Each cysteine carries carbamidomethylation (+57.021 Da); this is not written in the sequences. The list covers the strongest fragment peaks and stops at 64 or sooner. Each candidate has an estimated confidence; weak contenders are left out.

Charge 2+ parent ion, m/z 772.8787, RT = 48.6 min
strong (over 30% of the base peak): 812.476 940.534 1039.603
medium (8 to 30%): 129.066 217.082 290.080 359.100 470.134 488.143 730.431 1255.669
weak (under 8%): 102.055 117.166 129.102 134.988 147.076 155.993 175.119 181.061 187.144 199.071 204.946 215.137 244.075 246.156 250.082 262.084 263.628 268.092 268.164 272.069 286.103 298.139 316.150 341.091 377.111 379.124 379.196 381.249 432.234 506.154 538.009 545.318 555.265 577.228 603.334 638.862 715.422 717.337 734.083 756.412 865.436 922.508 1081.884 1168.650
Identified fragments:
* 175.12 = y1
* 246.16 = y2
* 432.23 = y3
* 545.32 = y4
* 715.42 = y5
* 812.48 = y6
* 940.53 = y7
* 1039.60 = y8
* 1168.65 = y9
* 1255.67 = y10
* 290.08 = b2
* 377.11 = b3
* 506.15 = b4
* 272.07 = b2-H2O
* 359.10 = b3-H2O
* 488.14 = b4-H2O
* 102.06 = a1
* 262.08 = a2
* 199.07 = internal SE-H2O
* 217.08 = internal SE
* 268.16 = internal PK(+42.01)
* 298.14 = internal SEV-H2O
* 316.15 = internal SEV
* 381.25 = internal PK(+42.01)L
Assignment: ECSEVQPK(+42.01)LWAR, probability 99%
Modified residues: acetylation on K8; Chemical formula: C67H105N19O21S; Calculated monoisotopic mass: 1543.7453 Da; Precursor error: -1.6 ppm; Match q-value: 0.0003; Residues the ladder does not order: E1-C2

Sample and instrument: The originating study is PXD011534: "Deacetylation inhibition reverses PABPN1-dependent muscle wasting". Species: Mus musculus. Sample conditions: genotype: PABPN1 knockdown (shRNA); extract: acetyl-lysine peptide enrichment. Cleaved with trypsin. Acquisition was done on Q Exactive.